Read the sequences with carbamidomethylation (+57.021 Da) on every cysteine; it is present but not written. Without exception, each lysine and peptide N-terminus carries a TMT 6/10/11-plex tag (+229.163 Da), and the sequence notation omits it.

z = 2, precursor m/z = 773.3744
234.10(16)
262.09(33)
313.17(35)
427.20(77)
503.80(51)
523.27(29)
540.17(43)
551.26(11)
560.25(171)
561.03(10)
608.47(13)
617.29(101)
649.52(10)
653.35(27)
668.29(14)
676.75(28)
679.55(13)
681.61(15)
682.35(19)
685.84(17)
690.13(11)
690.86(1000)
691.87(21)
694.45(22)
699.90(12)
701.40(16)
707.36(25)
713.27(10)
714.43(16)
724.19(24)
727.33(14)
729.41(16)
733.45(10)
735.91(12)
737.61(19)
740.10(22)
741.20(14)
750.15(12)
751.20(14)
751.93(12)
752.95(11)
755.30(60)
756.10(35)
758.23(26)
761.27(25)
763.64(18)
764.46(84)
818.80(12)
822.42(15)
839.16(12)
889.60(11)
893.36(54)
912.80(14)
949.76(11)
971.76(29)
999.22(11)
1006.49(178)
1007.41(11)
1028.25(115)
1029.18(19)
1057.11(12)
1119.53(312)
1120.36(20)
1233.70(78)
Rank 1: SCETDALINFF
Certainty: confident
PTMs: only the fixed ones
Explained intensity: 30%
Bonds covered: 4 of 10
Measured neutral mass: 1544.734 Da
Termini: one end was not made by the enzyme
Order not shown by the fragments: S1-A6
Peak assignments: b8 (1119.53), b7 (1006.49), parent-H2O 2+ (764.46), b9 (1233.70), y3 (427.20), b6 (893.36), y4 (540.17), y2 (313.17), y4-NH3 (523.27), y5 (653.35), b8 M+1 (1120.36), b7 M+1 (1007.41)

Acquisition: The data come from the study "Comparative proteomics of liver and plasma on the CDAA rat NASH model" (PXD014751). The sample was sourced from Rattus norvegicus. The enzyme used for digestion was trypsin. Instrument and fragmentation method: Orbitrap Fusion Lumos, CID. MS2 resolution: low (0.5 m/z tolerance).